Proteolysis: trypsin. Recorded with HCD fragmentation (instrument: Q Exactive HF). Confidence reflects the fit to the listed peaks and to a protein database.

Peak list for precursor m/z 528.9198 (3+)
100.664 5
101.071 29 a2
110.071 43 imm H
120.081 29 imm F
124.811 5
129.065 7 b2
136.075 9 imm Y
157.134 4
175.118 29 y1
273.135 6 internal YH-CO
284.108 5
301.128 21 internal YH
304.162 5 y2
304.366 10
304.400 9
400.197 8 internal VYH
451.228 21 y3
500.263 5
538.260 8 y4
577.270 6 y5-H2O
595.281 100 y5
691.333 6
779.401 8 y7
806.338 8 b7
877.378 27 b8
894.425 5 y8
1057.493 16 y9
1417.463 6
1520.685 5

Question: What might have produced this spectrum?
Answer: GAVYHYDAIGSFER
Chance of being right: 99%
Other candidates: none